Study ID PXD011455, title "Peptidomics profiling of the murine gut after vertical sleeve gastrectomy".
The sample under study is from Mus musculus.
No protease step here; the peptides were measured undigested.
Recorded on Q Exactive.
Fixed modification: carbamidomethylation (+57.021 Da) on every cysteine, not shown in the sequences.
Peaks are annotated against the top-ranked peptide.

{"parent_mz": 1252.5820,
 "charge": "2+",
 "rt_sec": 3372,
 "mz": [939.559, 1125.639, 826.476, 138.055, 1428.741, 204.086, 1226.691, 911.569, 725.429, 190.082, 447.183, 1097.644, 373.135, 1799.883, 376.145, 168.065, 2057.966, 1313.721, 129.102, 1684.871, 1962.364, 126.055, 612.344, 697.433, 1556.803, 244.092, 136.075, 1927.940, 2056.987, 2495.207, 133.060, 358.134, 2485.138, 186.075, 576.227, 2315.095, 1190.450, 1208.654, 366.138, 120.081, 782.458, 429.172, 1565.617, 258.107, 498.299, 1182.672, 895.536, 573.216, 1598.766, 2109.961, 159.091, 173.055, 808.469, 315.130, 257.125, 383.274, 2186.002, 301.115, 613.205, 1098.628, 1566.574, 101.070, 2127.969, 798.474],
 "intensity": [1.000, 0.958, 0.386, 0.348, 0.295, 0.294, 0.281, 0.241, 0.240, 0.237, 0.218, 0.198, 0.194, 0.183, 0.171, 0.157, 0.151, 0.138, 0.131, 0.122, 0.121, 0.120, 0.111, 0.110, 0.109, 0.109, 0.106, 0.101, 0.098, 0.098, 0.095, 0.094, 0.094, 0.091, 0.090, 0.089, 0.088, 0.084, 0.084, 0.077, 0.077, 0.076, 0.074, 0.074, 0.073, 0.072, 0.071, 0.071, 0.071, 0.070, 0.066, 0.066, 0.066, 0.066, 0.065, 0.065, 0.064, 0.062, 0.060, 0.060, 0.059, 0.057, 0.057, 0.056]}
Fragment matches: 133.060 = y1 +N, 190.082 = y2 +G, 376.145 = y4 +GE, 447.183 = y5 +A, 576.227 = y6 +E, 1565.617 = y14, 383.274 = b3 +LLR, 498.299 = b4 +D, 612.344 = b5 +N, 725.429 = b6 +L, 826.476 = b7 +T, 939.559 = b8 +L, 1125.639 = b9 +W, 1226.691 = b10 +T, 1313.721 = b11 +S, 1428.741 = b12 +D, 1556.803 = b13 +Q, 1684.871 = b14 +Q, 1799.883 = b15 +D, 2057.966 = b17 +EE, 2186.002 = b19 +AG, 2315.095 = b20 +E, 173.055 = y2-NH3, 301.115 = y3-H2O, 358.134 = y4-H2O, 429.172 = y5-H2O, 808.469 = b7-H2O, 697.433 = a6, 911.569 = a8, 1097.644 = a9, 244.092 = int(DQ), 257.125 = int(QQ), 258.107 = int(EAG), 315.130 = int(AGEG), 373.135 = int(QDE), 101.070 = imm(Q), 159.091 = imm(W)
Likeliest peptide: LLRDNLTLWTSDQQDEEAGEGN [99%]
Modified residues: none
Molecular formula: C104H162N30O42
Monoisotopic mass: 2503.1463 Da
Intensity explained: 70%
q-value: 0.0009
Measured neutral mass: 2503.149 Da